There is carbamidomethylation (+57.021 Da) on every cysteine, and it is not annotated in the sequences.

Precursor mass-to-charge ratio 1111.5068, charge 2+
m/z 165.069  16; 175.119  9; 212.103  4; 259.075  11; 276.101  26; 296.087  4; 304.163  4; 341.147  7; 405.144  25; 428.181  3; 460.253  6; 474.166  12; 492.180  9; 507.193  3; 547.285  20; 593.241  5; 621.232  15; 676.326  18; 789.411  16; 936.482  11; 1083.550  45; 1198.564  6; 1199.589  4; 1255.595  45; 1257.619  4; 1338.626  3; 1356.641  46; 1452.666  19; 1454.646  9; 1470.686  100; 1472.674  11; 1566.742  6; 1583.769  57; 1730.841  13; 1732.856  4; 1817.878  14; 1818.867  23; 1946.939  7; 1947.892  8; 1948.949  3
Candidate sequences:
  M[Oxidation]QESFINTGDFFLESGVER: 99%
PTMs: oxidation on M1
Monoisotopic mass: 2220.9997 Da
Intensity explained: 88%
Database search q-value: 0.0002
Protein: 1-acyl-sn-glycerol-3-phosphate acyltransferase gamma-like (LOC113502539, A0A7E5WGW5)
Protein positions: 298-316
Protein's organism: Trichoplusia ni
Precursor neutral mass: 2220.999 Da
Residues whose order the peaks leave open: M1-Q2, G16-V17
Peaks accounted for: 175.119: y1 | 212.103: b2-CH4SO | 259.075: b2-NH3 | 276.101: b2 | 304.163: y2 | 341.147: b3-CH4SO | 405.144: b3 | 428.181: b4-CH4SO | 460.253: y4 | 474.166: b4-H2O | 492.180: b4 | 547.285: y5 | 621.232: b5-H2O | 676.326: y6 | 789.411: y7 | 936.482: y8 | 1083.550: y9 | 1198.564: y10 | 1255.595: y11 | 1338.626: y12-H2O | 1356.641: y12 | 1452.666: y13-H2O | 1470.686: y13 | 1566.742: y14-NH3 | 1583.769: y14 | 1730.841: y15 | 1817.878: y16 | 1818.867: y16 M+1

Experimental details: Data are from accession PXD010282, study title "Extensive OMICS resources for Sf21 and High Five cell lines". Species listed for the study: Spodoptera frugiperda and Trichoplusia ni. Sample conditions: strain: High Five; material: cells; extract: tryptic peptides, high pH reversed-phase prefractionated; method: MaxQuant Andromeda peak list, HCD FTMS. Protein digestion was performed with trypsin. The software merged each recognised isotope cluster into one peak at charge 1.